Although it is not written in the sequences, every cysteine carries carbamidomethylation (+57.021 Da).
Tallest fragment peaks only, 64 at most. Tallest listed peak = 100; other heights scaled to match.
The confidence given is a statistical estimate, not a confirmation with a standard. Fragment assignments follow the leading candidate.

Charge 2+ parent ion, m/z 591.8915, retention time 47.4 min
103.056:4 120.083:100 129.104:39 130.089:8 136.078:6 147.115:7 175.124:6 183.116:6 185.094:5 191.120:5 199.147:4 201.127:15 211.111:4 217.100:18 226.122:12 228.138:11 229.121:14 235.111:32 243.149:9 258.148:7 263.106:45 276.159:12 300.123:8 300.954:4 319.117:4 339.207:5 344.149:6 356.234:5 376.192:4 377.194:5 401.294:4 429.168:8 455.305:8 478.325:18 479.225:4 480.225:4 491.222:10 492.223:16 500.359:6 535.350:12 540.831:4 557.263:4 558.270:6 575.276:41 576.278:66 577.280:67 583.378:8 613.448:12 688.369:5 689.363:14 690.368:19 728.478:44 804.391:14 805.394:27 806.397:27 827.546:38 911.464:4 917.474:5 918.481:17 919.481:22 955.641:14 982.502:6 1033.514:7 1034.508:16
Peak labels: y1 = 175.124, y3 = 401.294, y4 = 500.359, y5 = 613.448, y6 = 728.478, y7 = 827.546, y8 = 955.641, y8 2+ = 478.325, y9 2+ = 535.350, b2 = 228.138, b3 = 356.234, b4 = 455.305, b2-NH3 = 211.111, b3-NH3 = 339.207, precursor-NH3 2+ = 583.378
Peptide: INKVDLVILR [99%]
Modifications: none; Theoretical neutral mass: 1181.7496 Da; Bond coverage: 8 of 9; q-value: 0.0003; From protein: Transcription antitermination protein NusB (nusB, A0A1D2K6T1); Protein's organism: Brochothrix thermosphacta; Observed mass: 1181.768 Da; Residues the ladder does not order: none

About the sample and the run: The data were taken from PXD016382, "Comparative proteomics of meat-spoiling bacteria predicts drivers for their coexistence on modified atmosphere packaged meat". Sample conditions: material: bacterial cells; medium: meat simulation medium; time: exponential growth phase. The digesting enzyme was trypsin. Spectra from Q Exactive HF-X, fragmentation method HCD.